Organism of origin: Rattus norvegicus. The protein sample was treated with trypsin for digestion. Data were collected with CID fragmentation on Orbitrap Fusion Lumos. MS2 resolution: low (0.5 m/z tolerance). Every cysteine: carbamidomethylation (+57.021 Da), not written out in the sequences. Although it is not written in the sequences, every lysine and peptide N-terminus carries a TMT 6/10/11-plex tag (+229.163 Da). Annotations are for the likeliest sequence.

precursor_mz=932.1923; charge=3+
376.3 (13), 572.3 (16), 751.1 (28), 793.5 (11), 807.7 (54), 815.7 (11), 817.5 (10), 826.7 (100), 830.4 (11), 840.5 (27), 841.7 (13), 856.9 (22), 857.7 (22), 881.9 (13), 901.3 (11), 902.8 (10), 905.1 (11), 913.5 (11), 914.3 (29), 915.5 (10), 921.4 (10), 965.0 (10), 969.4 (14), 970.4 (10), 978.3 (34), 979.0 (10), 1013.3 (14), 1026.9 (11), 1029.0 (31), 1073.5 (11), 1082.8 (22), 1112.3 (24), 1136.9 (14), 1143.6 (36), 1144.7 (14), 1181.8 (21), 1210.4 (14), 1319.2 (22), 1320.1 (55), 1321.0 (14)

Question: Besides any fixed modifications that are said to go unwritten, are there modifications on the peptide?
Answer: Modifications to report: none.

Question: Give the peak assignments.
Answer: 376.3 y(1); 840.5 y(5); 969.4 y(6); 1082.8 y(7); 1181.8 y(8); 826.7 y(10)^2; 1112.3 y(15)^2; 572.3 b(3); 830.4 b(5); 1143.6 b(8); 751.1 b(9)^2; 807.7 b(10)^2; 856.9 b(11)^2; 913.5 b(12)^2; 978.3 b(13)^2; 1029.0 b(14)^2; 1210.4 b(17)^2; 1136.9 b(16)-18^2; 970.4 y(6) iso1; 1144.7 b(8) iso1

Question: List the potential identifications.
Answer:
1) NLDEEVVDKIVLETSFEK	0.99

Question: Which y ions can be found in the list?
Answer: y1, y5, y6, y7, y8, y10 and y15.

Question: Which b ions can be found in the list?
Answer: b3, b5, b8, b9, b10, b11, b12, b13, b14 and b17.